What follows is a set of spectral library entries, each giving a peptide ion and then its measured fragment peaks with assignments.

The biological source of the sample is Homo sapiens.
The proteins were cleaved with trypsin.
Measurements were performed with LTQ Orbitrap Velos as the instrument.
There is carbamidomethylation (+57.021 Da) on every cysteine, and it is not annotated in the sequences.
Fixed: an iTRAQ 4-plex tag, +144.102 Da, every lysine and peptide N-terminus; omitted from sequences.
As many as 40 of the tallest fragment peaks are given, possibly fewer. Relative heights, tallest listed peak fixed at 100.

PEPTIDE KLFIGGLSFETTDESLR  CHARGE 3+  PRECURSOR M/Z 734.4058
	(110.0711,10.06)
	(120.0808,52.98) <immonium F>
	(145.1075,8.47)
	(163.1185,14.78)
	(175.1190,18.36) <y1+>
	(207.1131,33.98) <internal-SF-CO>
	(235.1075,11.98) <internal-SF>
	(249.1237,9.66) <internal-FE-CO>
	(265.6983,8.76) <b2++>
	(277.1186,9.99) <internal-FE>
	(291.2153,22.89)
	(325.2365,35.06)
	(339.2339,46.24) <b3++>
	(375.2352,10.75) <y3+>
	(381.7777,17.52)
	(395.7752,17.48) <b4++>
	(424.2871,24.10) <b5++>
	(451.7969,8.29)
	(452.2976,9.36)
	(452.7969,100.00) <b6++>
	(495.3421,34.84)
	(504.2782,41.85) <y4+>
	(509.3390,32.96) <b7++>
	(530.3925,10.76) <b2+>
	(538.8568,8.67)
	(543.8497,77.49) <b8-H2O++>
	(552.8553,37.08) <b8++>
	(619.3044,29.30) <y5+>
	(649.4639,10.47) <a3+>
	(677.4616,31.35) <b3+>
	(720.3519,37.96) <y6+>
	(790.5466,16.22) <b4+>
	(821.4003,62.79) <y7+>
	(847.5652,7.73) <b5+>
	(904.5881,33.62) <b6+>
	(932.4313,8.67) <y8-H2O+>
	(950.4434,24.85) <y8+>
	(1086.6958,7.93) <b8-H2O+>
	(1097.5116,12.60) <y9+>
	(1184.5459,18.70) <y10+>
Estimated probability: 99%

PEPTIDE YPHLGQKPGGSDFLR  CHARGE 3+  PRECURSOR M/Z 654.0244
	(110.0711,62.59) <immonium H>
	(120.0807,21.23) <immonium F>
	(136.0757,13.62) <immonium Y>
	(145.1074,63.32)
	(145.1160,18.89)
	(163.1184,100.00)
	(166.0611,10.20)
	(175.1189,42.06) <y1+>
	(207.1241,12.93) <internal-PH-CO>
	(223.1556,7.68) <internal-HL-CO>
	(228.1830,14.79)
	(235.1188,49.47) <internal-PH>
	(251.1504,9.24) <internal-HL>
	(291.2147,9.04)
	(388.2671,17.24)
	(402.2460,6.85)
	(404.2994,7.23)
	(429.0886,8.88)
	(435.2716,39.17) <y3+>
	(444.2429,20.81)
	(444.4525,9.72)
	(458.2849,8.26) <internal-GQK>
	(519.2873,7.82) <y13+++>
	(522.7883,12.99)
	(528.5875,7.11)
	(542.2845,8.91) <b3+>
	(556.8261,11.22) <b7++>
	(557.3211,14.46)
	(560.8141,6.97) <y9++>
	(587.3666,11.55)
	(656.3851,10.45)
	(709.8992,40.70) <y12++>
	(763.4058,7.02) <b12++>
	(778.4241,31.88) <y13++>
	(805.4865,13.66)
	(818.4426,7.94) <y14-NH3++>
	(826.9545,53.39) <y14++>
	(848.4267,56.68) <y8+>
	(908.4855,10.56)
	(1305.7017,12.38) <y11+>
Estimated probability: 99%